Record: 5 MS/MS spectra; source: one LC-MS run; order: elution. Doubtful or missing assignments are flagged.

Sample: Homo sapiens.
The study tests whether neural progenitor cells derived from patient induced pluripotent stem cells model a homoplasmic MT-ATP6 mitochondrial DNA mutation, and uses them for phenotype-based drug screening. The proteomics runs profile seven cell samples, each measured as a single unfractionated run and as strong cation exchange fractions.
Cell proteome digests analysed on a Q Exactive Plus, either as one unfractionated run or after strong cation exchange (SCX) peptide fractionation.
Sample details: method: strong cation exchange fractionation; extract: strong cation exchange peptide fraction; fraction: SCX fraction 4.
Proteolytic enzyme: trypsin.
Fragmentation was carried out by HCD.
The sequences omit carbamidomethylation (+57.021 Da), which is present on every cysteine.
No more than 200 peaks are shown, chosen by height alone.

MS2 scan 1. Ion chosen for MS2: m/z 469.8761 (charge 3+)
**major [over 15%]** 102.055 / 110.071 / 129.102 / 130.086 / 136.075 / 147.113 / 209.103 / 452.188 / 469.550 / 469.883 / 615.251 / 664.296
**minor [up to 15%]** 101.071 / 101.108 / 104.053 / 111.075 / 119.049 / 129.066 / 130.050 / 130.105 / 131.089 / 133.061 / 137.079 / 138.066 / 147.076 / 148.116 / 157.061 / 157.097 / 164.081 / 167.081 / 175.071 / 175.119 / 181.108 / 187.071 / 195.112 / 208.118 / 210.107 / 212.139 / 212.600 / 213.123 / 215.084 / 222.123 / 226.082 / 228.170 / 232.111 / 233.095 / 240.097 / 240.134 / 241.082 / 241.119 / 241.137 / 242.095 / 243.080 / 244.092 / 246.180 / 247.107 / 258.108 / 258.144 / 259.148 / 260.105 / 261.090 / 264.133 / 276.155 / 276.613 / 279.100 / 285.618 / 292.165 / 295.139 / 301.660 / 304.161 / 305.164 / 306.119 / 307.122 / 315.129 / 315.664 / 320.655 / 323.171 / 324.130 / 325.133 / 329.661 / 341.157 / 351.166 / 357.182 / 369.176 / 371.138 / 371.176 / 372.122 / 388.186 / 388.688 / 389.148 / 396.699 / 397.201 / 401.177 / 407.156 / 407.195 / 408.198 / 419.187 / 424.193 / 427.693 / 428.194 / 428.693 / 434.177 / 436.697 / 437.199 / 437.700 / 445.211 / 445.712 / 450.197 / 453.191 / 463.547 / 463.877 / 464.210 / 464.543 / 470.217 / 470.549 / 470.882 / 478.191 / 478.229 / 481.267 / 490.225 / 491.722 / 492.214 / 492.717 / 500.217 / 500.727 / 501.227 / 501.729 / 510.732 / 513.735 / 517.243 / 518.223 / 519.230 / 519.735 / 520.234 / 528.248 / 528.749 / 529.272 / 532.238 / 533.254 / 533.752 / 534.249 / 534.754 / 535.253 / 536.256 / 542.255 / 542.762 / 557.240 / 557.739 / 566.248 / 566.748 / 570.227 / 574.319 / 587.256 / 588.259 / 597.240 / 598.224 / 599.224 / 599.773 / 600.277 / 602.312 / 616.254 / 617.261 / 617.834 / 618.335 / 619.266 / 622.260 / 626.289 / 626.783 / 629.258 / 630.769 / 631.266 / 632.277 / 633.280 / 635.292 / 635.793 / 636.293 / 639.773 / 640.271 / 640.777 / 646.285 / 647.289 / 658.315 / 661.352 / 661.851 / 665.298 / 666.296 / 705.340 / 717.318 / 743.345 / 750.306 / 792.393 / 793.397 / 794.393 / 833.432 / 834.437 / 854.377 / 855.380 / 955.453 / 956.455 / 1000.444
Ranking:
  HADQYKEQMEK picked at isotope +1 (90%)
Theoretical neutral mass: 1405.6296 Da | Precursor neutral mass: 1406.606 Da (M+1 peak)
Peak annotations: 129.102 y1-H2O, 110.071 Imm-H, 136.075 Imm-Y, 147.113 y1, 469.883 prec³⁺+i, 130.086 y1-NH3, 469.550 prec³⁺, 209.103 b2, 452.188 b4, 615.251 b5, 664.296 y5, 102.055 Imm-E, 324.130 b3, 306.119 b3-H2O, 258.144 y2-H2O, 104.053 Imm-M, 470.217 prec³⁺+2i, 181.108 a2, 276.155 y2, 407.195 y3, 792.393 y6, 587.256 a5, 101.071 Imm-Q, 635.292 y10²⁺, 646.285 y5-H2O, 616.254 b5+i, 258.108 internal-EQ, 665.298 y5+i, 130.105 y1-H2O+i, 427.693 b7-H2O²⁺, 635.793 y10²⁺+i, 500.727 b8²⁺, 535.253 y4, 453.191 b4+i, 240.097 internal-EQ-H2O, 470.549 prec³⁺+3i, 244.092 internal-DQ, 533.752 y8-NH3²⁺, 517.243 y4-H2O, 261.090 internal-ME, 371.138 internal-EQM-H2O, 436.697 b7²⁺, 518.223 y4-NH3, 492.214 b8-NH3²⁺, 533.254 y8-H2O²⁺, 599.773 y9²⁺, 111.075 Imm-H+i, 315.129 internal-ADQ, 598.224 b5-NH3, 534.249 y8-NH3²⁺+i, 389.148 internal-EQM, 424.193 a4, 854.377 b7-H2O, 501.227 b8²⁺+i, 955.453 y7, 793.397 y6+i, 588.259 a5+i, 464.210 prec-NH3³⁺+i, 428.194 b7-H2O²⁺+i, 292.165 internal-YK, 463.877 prec-NH3³⁺, 437.199 b7²⁺+i, 137.079 Imm-Y+i, 647.289 y5-H2O+i, 210.107 b2+i, 396.699 y6²⁺, 636.293 y10²⁺+2i, 501.729 b8²⁺+2i, 187.071 internal-AD, 566.248 b9²⁺, 666.296 y5+2i, 617.261 b5+2i, 148.116 y1+i, 743.345 b6, 463.547 prec-H2O³⁺, 131.089 y1-NH3+i, 557.739 b9-NH3²⁺, 597.240 b5-H2O, 491.722 b8-H2O²⁺, 434.177 b4-H2O, 542.255 y8²⁺, 492.717 b8-NH3²⁺+i, 855.380 b7-H2O+i, 233.095 internal-ME-CO, 437.700 b7²⁺+2i, 101.108 Imm-K, 600.277 y9²⁺+i, 325.133 b3+i, 478.229 y7²⁺, 388.186 y6-NH3²⁺, 307.122 b3-H2O+i, 408.198 y3+i, 243.080 internal-ME-H2O, 260.105 internal-QM, 519.230 y4-NH3+i, 630.769 b10²⁺, 536.256 y4+i, 557.240 b9-H2O²⁺, 599.224 b5-NH3+i, 259.148 y2-H2O+i, 566.748 b9²⁺+i, 626.289 y10-H2O²⁺, 428.693 b7-H2O²⁺+2i, 542.762 y8²⁺+i, 534.754 y8-NH3²⁺+2i, 1000.444 b8, 397.201 y6²⁺+i, 464.543 prec-NH3³⁺+2i, 631.266 b10²⁺+i, 956.455 y7+i, 622.260 b10-NH3²⁺, 478.191 internal-ADQY, 407.156 internal-DQY, 232.111 internal-QM-CO, 626.783 y10-NH3²⁺, 388.688 y6-NH3²⁺+i

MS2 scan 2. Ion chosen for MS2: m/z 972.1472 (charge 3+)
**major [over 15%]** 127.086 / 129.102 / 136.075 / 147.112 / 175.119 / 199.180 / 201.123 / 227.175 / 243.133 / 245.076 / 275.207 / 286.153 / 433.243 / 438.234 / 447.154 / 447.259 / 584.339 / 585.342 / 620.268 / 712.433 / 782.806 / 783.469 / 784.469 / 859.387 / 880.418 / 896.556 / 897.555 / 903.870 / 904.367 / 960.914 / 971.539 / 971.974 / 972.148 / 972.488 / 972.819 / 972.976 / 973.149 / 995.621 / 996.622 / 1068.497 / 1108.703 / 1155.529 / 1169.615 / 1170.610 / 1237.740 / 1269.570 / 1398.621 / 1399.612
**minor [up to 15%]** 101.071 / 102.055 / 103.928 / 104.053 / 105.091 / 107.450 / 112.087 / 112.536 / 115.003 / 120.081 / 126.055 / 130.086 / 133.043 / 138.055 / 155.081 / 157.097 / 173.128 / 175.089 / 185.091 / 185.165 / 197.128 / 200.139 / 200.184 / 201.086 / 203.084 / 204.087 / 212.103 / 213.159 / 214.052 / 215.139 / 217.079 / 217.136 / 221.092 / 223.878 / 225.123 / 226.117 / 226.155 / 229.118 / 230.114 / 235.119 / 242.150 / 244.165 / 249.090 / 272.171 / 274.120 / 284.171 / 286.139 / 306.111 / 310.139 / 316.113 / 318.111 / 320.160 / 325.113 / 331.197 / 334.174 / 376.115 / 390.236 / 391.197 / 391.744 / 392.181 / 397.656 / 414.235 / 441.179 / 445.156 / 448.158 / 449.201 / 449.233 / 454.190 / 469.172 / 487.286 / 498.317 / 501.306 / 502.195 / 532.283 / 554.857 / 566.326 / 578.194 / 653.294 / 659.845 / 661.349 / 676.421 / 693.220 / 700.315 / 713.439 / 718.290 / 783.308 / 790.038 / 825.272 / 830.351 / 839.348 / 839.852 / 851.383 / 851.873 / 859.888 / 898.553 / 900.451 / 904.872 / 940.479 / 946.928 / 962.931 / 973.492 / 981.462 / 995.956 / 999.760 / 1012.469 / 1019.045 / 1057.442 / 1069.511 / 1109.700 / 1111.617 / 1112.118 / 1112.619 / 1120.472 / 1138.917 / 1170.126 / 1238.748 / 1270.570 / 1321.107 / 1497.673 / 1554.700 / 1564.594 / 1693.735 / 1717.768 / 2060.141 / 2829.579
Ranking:
  AMDEMN[Deamidated]GKEIEGEEIEIVLAKPPDKK (90%)
Theoretical neutral mass: 2913.4351 Da | Precursor neutral mass: 2913.420 Da
Peak annotations: 972.488 prec³⁺+i, 584.339 y5, 129.102 y1-H2O, 275.207 y2, 972.819 prec³⁺+2i, 903.870 b16²⁺, 896.556 y8, 995.621 y9, 972.148 prec³⁺, 712.433 y6, 783.469 y7, 147.112 y1, 447.154 b4, 904.367 b16²⁺+i, 897.555 y8+i, 585.342 y5+i, 1237.740 y11, 782.806 b14²⁺, 1108.703 y10, 973.149 prec³⁺+3i, 996.622 y9+i, 784.469 y7+i, 438.234 internal-KPPD, 104.053 Imm-M, 1112.619 y20²⁺+2i, 175.089 a2, 318.111 b3, 1111.617 y20²⁺, 102.055 Imm-E, 1564.594 b14, 316.113 internal-EGE, 130.086 y1-NH3, 904.872 b16²⁺+2i, 203.084 b2, 390.236 y3, 713.439 y6+i, 839.348 b15²⁺, 498.317 y9²⁺, 1109.700 y10+i, 1238.748 y11+i, 783.308 b14²⁺+i, 718.290 b13²⁺, 839.852 b15²⁺+i, 693.220 b6, 310.139 internal-PPD, 1112.118 y20²⁺+i, 376.115 internal-MDE, 1120.472 b10, 830.351 b15-H2O²⁺, 554.857 y10²⁺, 578.194 b5, 566.326 y5-H2O, 487.286 y4, 448.158 b4+i, 898.553 y8+2i, 1019.045 y18²⁺, 445.156 internal-EGEE

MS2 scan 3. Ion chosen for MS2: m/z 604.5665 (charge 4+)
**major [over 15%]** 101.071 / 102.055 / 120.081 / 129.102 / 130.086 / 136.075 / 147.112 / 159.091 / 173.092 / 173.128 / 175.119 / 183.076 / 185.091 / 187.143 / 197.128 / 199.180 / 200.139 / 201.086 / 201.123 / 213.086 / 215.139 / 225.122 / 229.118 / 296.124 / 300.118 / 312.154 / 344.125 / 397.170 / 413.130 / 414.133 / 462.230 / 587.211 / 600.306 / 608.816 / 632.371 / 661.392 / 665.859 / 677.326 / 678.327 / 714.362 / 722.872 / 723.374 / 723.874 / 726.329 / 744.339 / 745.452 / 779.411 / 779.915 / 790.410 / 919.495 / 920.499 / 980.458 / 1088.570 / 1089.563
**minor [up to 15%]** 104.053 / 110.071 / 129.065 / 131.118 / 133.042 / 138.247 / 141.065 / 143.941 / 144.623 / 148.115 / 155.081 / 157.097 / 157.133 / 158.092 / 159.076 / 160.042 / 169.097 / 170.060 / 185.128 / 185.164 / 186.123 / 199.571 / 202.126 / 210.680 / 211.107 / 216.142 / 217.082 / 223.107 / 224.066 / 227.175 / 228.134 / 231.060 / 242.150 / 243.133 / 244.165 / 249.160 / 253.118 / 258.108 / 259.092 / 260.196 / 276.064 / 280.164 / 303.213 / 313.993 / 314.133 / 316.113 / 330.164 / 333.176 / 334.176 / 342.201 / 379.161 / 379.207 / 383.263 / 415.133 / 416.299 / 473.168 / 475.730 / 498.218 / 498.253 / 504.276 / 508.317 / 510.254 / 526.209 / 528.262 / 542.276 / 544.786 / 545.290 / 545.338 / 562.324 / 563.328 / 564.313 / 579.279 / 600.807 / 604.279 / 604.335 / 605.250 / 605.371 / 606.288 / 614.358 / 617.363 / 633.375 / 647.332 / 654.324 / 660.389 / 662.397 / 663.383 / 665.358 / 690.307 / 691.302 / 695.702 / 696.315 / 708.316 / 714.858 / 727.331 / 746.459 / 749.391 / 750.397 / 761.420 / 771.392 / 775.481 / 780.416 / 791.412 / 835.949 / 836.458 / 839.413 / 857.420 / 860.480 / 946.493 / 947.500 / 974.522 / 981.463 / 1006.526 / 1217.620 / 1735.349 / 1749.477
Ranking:
  EISPDTTLLDLQNNDISELRK picked at isotope +1 (90%)
Theoretical neutral mass: 2413.2336 Da | Precursor neutral mass: 2414.237 Da (M+1 peak)
Peak annotations: 215.139 a2, 129.102 y1-H2O, 722.872 y12²⁺, 632.371 y5, 723.374 y12²⁺+i, 102.055 a1, 147.112 y1, 600.306 y10-NH3²⁺, 779.915 y13²⁺+i, 101.071 Imm-Q, 1088.570 y9, 608.816 y10²⁺, 779.411 y13²⁺, 225.122 b2-H2O, 312.154 b3-H2O, 296.124 internal-PDT-H2O, 723.874 y12²⁺+2i, 714.362 y12-NH3²⁺, 745.452 y6, 665.859 y11²⁺+i, 744.339 b7, 200.139 y3-NH3²⁺, 130.086 y1-NH3, 300.118 internal-SPD, 726.329 b7-H2O, 243.133 b2, 974.522 y8, 835.949 y14²⁺, 836.458 y14²⁺+i, 665.358 y11²⁺, 544.786 y9²⁺, 314.133 internal-PDT, 600.807 y10-NH3²⁺+i, 545.290 y9²⁺+i, 727.331 b7-H2O+i, 860.480 y7, 330.164 b3, 633.375 y5+i, 857.420 b8, 342.201 internal-LLD, 746.459 y6+i, 303.213 y2, 416.299 y3, 714.858 y12-NH3²⁺+i, 614.358 y5-H2O, 839.413 b8-H2O, 695.702 y18³⁺, 780.416 y13²⁺+2i, 216.142 a2+i, 528.262 internal-PDTTL, 148.115 y1+i, 545.338 y4

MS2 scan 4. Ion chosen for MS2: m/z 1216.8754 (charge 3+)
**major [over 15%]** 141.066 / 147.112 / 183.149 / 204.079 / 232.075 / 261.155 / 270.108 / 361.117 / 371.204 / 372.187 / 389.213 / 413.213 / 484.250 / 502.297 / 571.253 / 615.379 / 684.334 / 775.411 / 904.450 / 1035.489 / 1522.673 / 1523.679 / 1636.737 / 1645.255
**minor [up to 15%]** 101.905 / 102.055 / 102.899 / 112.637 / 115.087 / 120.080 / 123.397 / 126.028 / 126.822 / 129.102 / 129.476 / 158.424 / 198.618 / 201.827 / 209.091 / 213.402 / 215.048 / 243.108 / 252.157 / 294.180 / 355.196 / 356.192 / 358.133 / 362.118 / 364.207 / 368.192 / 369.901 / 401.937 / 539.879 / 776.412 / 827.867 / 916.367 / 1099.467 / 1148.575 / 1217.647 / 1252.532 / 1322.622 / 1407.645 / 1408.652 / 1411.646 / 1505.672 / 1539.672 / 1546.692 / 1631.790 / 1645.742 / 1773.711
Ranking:
  ACEPIIQNFCHDVADN[Deamidated]QIDSGDLMECLIQNK (35%)
  ACEPIIQNFCHDVADNQ[Deamidated]IDSGDLMECLIQNK (20%)
  ACEPIIQ[Deamidated]NFCHDVADNQIDSGDLMECLIQNK (20%)
  ACEPIIQN[Deamidated]FCHDVADNQIDSGDLMECLIQNK (20%)
The site of the modification is ambiguous.
Precursor neutral mass: 3647.604 Da
Peak annotations, taking the likeliest candidate: 232.075 b2, 361.117 b3, 904.450 y7, 1522.673 y13, 389.213 y3, 502.297 y4, 261.155 y2, 775.411 y6, 372.187 y3-NH3, 1523.679 y13+i, 684.334 b6, 204.079 a2, 1035.489 y8, 147.112 y1, 615.379 y5, 571.253 b5, 371.204 y3-H2O, 1408.652 y12+i, 1505.672 y13-NH3, 1148.575 y9, 362.118 b3+i, 1539.672 y26²⁺, 129.102 y1-H2O, 1407.645 y12, 243.108 internal-QN, 120.080 Imm-F, 776.412 y6+i, 356.192 internal-IQN, 102.055 Imm-E

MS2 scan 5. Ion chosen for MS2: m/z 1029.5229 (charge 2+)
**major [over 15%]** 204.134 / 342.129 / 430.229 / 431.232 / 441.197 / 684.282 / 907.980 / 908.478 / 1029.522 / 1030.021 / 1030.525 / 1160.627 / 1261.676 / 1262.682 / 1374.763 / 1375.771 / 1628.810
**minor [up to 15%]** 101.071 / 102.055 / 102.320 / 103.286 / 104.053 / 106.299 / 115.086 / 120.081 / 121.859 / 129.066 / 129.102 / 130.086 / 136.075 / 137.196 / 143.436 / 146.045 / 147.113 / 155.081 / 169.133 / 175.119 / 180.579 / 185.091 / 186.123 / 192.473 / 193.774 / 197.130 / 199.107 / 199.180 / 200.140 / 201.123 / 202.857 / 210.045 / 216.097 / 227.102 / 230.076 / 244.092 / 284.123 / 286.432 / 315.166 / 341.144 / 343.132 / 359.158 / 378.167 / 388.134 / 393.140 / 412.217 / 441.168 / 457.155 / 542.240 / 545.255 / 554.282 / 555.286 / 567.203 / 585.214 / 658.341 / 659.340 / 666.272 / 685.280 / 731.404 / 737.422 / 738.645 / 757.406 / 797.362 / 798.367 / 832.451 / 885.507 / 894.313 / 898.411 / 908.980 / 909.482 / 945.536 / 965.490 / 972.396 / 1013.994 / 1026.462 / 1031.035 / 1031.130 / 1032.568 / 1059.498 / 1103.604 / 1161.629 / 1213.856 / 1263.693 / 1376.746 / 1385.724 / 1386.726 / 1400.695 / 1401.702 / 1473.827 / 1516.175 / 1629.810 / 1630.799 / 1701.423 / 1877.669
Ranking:
  GADPEDVITGAFKVLDPEGK (99%)
Theoretical neutral mass: 2057.0317 Da | Precursor neutral mass: 2057.031 Da
Peak annotations: 430.229 y4, 1029.522 prec²⁺, 1030.021 prec²⁺+i, 1030.525 prec²⁺+2i, 908.478 y17²⁺+i, 342.129 internal-DPE, 684.282 b7, 1261.676 y12, 907.980 y17²⁺, 204.134 y2, 431.232 y4+i, 1262.682 y12+i, 441.197 internal-PEDV, 1628.810 b16, 1374.763 y13, 1160.627 y11, 1375.771 y13+i, 1031.035 prec²⁺+3i, 908.980 y17²⁺+2i, 129.102 y1-H2O, 545.255 y5, 797.362 b8, 658.341 y6, 1629.810 b16+i, 227.102 internal-PE, 585.214 b6, 216.097 a3, 898.411 b9, 1161.629 y11+i, 457.155 internal-DPED, 757.406 y7, 685.280 b7+i, 554.282 internal-PEDVI, 666.272 b7-H2O, 965.490 y18²⁺, 567.203 b6-H2O, 412.217 y4-H2O, 199.107 internal-PE-CO, 120.081 Imm-F, 101.071 a2, 1473.827 y14, 147.113 y1, 1401.702 b14+i, 909.482 y17²⁺+3i, 659.340 y6+i, 1400.695 b14, 885.507 y8, 341.144 b4, 244.092 b3, 1032.568 y9, 737.422 y14²⁺, 1103.604 y10, 102.055 Imm-E, 1026.462 b11, 284.123 internal-ADP, 798.367 b8+i, 1263.693 y12+2i, 343.132 internal-DPE+i, 315.166 y3-H2O, 129.066 b2, 130.086 y1-NH3, 186.123 y2-H2O, 555.286 internal-PEDVI+i